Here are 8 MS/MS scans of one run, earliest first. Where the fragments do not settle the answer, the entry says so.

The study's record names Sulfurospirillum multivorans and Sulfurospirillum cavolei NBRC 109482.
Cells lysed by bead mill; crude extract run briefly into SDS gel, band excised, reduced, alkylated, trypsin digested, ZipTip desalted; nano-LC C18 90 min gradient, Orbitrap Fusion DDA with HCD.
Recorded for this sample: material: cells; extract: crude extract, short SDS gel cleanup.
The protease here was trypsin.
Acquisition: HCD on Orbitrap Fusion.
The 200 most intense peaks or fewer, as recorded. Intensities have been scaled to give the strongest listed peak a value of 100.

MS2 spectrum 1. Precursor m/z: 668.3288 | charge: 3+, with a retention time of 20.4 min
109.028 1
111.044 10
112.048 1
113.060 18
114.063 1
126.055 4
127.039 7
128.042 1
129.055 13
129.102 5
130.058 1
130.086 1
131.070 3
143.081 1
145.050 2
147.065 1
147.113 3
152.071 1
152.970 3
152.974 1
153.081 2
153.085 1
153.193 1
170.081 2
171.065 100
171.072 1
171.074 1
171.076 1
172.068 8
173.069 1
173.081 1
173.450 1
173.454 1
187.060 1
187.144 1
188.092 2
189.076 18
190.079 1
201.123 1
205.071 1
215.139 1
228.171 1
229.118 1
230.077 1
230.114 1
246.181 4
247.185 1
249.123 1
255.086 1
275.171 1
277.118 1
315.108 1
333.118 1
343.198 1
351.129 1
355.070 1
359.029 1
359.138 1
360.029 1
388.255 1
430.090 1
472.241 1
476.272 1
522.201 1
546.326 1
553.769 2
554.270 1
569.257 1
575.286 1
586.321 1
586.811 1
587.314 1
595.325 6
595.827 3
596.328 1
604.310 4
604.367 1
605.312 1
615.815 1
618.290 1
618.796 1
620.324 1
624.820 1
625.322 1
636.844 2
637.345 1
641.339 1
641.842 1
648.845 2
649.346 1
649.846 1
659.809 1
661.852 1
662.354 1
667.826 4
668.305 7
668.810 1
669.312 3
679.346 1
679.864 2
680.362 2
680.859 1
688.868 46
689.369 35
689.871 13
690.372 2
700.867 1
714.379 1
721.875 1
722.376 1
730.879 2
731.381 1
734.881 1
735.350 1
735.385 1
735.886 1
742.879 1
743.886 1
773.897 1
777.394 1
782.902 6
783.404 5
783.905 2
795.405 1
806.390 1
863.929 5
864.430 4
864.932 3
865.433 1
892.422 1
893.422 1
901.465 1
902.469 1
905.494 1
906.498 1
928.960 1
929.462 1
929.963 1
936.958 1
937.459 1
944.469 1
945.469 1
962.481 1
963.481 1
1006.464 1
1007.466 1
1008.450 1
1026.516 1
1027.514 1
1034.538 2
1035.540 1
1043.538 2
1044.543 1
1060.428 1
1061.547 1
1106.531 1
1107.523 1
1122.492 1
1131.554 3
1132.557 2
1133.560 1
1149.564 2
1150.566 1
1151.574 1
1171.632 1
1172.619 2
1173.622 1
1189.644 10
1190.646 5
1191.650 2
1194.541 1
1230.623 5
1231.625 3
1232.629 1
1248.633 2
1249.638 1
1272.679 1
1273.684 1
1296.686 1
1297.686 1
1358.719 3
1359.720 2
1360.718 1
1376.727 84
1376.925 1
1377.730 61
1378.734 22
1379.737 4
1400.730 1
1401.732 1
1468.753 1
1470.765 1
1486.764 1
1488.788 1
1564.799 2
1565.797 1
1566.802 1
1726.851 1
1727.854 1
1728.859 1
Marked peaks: -
Candidate: unknown

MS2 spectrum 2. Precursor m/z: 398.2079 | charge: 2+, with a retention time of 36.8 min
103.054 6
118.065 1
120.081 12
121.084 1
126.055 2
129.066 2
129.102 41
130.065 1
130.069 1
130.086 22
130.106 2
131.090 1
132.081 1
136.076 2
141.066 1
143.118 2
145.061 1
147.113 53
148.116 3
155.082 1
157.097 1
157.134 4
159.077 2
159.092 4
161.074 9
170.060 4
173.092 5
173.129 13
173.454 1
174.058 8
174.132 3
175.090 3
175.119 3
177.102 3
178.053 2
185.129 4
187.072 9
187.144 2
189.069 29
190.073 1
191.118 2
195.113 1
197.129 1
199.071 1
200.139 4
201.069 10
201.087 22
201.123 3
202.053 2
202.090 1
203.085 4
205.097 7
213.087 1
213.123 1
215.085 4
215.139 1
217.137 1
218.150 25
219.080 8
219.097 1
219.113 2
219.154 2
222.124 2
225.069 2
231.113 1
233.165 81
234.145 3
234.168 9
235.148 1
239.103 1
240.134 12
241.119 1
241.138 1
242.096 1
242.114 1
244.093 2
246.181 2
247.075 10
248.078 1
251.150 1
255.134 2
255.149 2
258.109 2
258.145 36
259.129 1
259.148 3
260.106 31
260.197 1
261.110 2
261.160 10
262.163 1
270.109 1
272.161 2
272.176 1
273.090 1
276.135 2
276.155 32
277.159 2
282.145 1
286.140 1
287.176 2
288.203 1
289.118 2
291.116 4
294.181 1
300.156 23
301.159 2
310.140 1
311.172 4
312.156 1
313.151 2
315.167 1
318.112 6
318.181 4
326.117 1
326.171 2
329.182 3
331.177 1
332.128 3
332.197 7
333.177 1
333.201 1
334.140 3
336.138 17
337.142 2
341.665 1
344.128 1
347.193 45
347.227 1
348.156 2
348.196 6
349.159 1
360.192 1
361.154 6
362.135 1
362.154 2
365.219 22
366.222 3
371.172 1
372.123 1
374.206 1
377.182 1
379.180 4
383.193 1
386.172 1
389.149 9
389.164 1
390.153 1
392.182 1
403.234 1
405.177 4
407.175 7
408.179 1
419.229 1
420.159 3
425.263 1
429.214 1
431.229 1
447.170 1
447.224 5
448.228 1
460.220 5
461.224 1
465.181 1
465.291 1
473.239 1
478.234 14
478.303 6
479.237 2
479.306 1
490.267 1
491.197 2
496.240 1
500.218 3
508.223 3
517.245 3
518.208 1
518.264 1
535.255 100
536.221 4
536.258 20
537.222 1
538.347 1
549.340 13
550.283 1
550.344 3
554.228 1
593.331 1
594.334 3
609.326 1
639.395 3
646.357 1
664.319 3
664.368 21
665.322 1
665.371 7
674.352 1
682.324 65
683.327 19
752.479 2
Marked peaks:
| m/z | ion |
|---|---|
| 147.11 | y1 +K |
| 276.16 | y2 +E |
| 347.19 | y3 +A |
| 478.23 | y4 +M |
| 535.26 | y5 +G |
| 682.32 | y6 +F |
| 341.67 | y6 2+ |
| 261.16 | b2 +LF |
| 318.18 | b3 +G |
| 129.10 | y1-H2O |
| 130.09 | y1-NH3 |
| 258.15 | y2-H2O |
| 259.13 | y2-NH3 |
| 329.18 | y3-H2O |
| 460.22 | y4-H2O |
| 517.25 | y5-H2O |
| 664.32 | y6-H2O |
| 233.17 | a2 |
| 161.07 | internal-GM-CO |
| 173.09 | internal-AE-CO |
| 175.09 | internal-MA-CO |
| 177.10 | internal-FG-CO |
| 189.07 | internal-GM |
| 201.09 | internal-AE |
| 203.09 | internal-MA |
| 205.10 | internal-FG |
| 260.11 | internal-GMA |
| 332.13 | internal-MAE |
| 336.14 | internal-FGM |
| 389.15 | internal-GMAE |
| 407.18 | internal-FGMA |
| 120.08 | immonium F |
| 121.08 | immonium F M+1 |
| 131.09 | y1-NH3 M+1 |
| 148.12 | y1 M+1 |
| 190.07 | internal-GM M+1 |
| 202.09 | internal-AE M+1 |
| 234.17 | a2 M+1 |
| 259.15 | y2-H2O M+1 |
| 261.11 | internal-GMA M+1 |
| 262.16 | b2 M+1 |
| 277.16 | y2 M+1 |
| 337.14 | internal-FGM M+1 |
| 348.20 | y3 M+1 |
| 390.15 | internal-GMAE M+1 |
| 408.18 | internal-FGMA M+1 |
| 461.22 | y4-H2O M+1 |
| 479.24 | y4 M+1 |
| 536.26 | y5 M+1 |
| 665.32 | y6-H2O M+1 |
| 683.33 | y6 M+1 |
Candidate: LFGMAEK
Certainty: 0.95
Precursor mass error: +2.0 ppm
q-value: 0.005

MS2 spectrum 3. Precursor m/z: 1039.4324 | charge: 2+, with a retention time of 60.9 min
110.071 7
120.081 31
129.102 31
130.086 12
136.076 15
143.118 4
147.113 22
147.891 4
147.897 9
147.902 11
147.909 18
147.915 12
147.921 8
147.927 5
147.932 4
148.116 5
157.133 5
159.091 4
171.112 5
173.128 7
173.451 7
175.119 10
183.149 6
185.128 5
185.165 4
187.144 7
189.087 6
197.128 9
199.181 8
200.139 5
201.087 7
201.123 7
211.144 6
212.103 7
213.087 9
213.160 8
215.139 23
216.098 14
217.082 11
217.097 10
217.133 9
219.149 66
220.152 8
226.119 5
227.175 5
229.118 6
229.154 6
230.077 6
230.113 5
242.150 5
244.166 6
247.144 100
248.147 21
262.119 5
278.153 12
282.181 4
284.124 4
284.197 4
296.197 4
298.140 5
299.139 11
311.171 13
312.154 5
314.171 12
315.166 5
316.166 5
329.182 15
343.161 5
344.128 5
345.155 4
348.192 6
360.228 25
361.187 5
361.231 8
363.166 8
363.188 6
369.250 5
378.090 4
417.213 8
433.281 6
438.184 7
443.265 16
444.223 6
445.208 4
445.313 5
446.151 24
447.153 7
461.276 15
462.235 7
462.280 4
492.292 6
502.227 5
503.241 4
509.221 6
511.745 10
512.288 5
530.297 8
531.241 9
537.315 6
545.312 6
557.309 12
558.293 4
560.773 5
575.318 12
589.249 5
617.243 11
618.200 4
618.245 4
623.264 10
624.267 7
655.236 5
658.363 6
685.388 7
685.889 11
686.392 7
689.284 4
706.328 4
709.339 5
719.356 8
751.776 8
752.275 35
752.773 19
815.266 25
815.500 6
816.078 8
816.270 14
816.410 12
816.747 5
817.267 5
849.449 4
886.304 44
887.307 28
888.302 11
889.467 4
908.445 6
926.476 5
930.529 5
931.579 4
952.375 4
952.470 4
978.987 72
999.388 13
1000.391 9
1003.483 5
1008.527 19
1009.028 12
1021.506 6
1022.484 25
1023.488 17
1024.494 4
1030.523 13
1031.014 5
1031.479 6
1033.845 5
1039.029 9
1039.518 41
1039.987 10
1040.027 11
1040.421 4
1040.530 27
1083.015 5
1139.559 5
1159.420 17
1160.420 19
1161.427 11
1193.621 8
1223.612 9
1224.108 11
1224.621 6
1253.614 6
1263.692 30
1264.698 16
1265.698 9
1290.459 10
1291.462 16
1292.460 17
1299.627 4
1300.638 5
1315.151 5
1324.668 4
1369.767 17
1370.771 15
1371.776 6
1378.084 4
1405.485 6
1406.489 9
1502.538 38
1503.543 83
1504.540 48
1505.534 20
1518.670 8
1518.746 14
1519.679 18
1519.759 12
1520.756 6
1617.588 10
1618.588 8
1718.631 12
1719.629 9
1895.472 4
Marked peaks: -
Candidate: unknown

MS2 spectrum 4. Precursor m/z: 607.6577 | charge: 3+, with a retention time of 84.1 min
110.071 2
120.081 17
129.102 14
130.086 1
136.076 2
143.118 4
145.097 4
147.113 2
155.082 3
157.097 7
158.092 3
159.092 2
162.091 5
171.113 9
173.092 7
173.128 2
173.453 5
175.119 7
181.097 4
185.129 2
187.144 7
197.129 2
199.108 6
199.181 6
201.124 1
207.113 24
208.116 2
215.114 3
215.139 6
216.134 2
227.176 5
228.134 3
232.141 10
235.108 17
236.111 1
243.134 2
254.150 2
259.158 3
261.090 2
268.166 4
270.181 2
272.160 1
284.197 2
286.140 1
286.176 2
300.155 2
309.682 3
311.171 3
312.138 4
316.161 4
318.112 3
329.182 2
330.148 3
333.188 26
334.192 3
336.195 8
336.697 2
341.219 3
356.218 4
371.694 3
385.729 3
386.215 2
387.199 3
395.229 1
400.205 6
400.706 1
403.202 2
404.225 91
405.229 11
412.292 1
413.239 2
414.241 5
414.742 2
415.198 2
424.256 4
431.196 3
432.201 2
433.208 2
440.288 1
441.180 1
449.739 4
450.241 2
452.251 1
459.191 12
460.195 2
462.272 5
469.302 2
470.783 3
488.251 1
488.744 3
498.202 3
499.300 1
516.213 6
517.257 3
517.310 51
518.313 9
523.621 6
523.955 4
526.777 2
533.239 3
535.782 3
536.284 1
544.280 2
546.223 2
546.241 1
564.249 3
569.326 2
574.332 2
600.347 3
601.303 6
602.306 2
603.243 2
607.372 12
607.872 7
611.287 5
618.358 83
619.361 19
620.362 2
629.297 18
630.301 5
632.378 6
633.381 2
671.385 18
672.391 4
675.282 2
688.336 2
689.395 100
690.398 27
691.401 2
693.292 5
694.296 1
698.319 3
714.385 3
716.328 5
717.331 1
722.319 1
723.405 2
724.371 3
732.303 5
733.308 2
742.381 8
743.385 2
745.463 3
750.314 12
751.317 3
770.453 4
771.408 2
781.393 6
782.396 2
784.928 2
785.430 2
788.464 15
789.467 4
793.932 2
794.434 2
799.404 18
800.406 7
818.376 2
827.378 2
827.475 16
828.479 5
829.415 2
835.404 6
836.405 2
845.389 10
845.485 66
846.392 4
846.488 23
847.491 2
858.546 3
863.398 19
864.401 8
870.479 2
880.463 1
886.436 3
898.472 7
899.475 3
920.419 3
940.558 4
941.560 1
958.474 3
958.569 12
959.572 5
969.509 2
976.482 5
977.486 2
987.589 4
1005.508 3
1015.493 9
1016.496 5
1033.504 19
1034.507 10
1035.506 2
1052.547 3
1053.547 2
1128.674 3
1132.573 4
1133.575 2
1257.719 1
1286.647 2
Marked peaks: -
Candidate: no confident match

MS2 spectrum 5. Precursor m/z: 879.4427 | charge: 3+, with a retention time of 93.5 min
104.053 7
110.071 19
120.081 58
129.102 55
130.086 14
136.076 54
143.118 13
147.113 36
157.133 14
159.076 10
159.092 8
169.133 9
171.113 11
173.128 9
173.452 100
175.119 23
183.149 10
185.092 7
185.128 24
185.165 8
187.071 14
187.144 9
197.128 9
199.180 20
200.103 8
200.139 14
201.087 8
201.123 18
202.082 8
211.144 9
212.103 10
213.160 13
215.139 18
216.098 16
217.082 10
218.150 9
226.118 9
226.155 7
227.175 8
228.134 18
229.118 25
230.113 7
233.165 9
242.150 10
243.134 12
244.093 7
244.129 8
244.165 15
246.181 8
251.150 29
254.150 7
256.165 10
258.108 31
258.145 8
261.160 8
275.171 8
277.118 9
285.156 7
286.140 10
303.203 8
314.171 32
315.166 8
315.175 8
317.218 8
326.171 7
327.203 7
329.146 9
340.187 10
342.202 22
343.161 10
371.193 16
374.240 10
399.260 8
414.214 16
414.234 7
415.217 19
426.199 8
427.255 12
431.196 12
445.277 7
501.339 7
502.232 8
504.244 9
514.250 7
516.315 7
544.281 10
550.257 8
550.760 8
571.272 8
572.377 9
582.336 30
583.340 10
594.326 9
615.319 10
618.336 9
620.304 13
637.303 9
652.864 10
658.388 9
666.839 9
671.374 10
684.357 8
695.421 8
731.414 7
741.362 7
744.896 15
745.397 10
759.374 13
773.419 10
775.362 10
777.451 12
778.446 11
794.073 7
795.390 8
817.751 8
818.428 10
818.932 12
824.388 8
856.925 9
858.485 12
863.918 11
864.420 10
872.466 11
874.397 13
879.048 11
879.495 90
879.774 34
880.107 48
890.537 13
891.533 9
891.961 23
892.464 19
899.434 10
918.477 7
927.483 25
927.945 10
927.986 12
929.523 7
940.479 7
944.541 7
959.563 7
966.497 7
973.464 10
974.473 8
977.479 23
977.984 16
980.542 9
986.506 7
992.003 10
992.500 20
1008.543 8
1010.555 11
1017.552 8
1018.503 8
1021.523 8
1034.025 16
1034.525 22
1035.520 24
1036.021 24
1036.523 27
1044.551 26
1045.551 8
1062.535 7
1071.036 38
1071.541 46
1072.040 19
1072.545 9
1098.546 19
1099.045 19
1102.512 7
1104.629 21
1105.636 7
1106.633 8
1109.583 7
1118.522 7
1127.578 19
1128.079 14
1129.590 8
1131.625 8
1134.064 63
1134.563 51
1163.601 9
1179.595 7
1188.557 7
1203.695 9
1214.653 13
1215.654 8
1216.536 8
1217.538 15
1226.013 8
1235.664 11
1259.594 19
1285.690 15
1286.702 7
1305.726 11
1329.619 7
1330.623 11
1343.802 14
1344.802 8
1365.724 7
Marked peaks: -
Candidate: unassigned

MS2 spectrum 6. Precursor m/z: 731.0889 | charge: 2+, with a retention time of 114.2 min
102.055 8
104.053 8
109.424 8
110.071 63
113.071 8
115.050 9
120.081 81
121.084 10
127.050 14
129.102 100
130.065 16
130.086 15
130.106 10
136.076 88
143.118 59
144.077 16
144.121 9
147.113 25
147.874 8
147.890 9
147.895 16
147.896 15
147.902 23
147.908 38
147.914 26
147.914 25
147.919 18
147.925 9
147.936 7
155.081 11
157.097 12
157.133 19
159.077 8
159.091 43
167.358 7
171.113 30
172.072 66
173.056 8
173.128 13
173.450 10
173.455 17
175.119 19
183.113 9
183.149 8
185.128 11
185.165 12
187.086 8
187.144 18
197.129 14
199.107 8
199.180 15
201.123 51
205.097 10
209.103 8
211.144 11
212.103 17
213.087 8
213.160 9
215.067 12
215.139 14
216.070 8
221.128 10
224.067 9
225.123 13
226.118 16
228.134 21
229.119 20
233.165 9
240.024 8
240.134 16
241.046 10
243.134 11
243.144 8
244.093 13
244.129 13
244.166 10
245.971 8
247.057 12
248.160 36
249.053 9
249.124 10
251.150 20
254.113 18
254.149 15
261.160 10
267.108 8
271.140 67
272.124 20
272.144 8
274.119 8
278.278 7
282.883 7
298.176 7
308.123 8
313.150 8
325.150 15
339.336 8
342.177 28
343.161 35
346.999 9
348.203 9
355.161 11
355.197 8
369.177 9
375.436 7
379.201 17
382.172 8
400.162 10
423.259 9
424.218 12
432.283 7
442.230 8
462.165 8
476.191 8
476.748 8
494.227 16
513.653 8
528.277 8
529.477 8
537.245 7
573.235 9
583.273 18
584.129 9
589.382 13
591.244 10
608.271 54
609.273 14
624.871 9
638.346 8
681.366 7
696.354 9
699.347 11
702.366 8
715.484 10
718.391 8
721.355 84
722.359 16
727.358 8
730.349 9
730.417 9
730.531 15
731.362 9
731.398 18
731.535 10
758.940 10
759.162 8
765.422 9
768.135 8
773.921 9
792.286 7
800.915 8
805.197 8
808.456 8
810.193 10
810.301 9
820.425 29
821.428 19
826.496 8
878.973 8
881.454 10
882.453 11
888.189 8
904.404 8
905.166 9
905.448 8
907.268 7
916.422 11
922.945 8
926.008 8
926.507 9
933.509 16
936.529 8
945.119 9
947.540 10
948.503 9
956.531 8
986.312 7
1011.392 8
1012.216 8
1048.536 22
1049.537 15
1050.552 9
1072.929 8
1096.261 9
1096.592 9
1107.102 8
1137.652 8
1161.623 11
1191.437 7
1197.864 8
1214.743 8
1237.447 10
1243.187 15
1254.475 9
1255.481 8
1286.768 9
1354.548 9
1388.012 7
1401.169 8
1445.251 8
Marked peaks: -
Candidate: none found

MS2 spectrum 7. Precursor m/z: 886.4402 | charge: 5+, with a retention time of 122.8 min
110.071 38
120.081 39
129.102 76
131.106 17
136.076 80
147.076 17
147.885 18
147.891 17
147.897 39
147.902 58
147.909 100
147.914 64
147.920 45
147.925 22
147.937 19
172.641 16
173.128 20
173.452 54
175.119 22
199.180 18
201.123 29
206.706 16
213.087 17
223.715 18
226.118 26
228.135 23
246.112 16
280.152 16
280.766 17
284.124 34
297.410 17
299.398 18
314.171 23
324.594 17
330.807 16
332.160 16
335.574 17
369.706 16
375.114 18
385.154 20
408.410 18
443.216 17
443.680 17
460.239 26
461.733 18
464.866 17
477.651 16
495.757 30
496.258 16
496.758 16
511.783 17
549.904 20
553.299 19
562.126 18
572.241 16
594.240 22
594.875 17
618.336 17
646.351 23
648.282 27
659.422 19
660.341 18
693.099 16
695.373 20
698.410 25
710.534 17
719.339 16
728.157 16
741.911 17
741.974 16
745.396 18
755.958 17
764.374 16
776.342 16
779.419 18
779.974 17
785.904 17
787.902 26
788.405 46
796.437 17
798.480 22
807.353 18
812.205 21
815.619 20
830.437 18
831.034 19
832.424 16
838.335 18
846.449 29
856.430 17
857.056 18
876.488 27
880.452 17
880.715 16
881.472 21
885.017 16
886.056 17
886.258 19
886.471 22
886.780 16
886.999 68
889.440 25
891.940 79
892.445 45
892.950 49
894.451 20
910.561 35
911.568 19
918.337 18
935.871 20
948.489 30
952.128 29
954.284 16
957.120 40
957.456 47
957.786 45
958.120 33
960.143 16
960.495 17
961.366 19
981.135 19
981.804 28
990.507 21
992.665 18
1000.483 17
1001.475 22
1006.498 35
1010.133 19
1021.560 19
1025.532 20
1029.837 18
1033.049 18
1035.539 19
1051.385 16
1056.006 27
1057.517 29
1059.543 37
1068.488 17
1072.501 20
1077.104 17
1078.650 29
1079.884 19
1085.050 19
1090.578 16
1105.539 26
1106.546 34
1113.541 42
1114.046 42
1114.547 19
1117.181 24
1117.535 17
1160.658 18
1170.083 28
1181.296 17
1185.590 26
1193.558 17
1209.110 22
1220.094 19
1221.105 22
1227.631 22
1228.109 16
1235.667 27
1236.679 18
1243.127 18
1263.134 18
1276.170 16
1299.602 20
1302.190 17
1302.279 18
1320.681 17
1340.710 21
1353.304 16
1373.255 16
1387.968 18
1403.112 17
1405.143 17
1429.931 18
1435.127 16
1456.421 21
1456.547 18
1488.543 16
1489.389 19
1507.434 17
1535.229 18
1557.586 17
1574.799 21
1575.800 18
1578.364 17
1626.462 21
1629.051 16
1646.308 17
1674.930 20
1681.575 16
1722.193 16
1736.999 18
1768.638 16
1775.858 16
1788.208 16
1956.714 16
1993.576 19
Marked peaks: -
Candidate: no confident match

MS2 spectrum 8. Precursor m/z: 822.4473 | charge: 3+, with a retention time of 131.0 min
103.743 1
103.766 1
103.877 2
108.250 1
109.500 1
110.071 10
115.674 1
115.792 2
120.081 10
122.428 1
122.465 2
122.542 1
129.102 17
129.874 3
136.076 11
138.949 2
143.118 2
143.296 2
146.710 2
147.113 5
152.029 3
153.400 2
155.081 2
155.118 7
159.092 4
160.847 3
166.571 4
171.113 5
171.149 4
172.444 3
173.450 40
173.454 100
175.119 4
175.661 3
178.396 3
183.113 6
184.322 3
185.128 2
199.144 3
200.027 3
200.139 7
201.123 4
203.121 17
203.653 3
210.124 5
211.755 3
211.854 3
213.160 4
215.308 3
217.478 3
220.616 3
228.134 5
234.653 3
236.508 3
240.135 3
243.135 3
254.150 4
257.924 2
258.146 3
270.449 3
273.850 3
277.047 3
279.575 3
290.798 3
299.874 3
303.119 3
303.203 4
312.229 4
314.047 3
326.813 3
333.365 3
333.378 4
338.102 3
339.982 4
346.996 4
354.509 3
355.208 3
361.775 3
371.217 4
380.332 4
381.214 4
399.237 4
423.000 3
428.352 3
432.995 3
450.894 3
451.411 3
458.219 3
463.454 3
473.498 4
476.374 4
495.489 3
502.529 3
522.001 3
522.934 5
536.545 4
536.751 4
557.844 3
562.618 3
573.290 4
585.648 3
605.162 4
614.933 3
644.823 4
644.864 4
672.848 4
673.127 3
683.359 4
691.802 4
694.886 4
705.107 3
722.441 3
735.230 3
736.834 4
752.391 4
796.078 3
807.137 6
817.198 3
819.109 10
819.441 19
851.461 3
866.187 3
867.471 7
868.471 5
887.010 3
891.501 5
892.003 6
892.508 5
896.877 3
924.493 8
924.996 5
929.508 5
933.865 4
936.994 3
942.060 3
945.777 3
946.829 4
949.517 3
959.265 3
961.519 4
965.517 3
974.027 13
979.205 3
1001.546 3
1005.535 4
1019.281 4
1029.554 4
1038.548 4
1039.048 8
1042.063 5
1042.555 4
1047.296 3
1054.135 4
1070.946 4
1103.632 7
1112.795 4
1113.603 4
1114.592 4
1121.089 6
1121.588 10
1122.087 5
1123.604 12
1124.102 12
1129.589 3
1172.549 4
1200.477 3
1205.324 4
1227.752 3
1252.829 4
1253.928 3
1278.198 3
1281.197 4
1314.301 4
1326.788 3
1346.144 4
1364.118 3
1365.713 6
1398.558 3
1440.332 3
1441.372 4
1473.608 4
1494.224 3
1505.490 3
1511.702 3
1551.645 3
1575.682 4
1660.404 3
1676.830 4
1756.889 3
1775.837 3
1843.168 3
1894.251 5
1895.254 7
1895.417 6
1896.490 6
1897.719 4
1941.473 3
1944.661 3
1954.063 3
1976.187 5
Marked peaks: -
Candidate: unassigned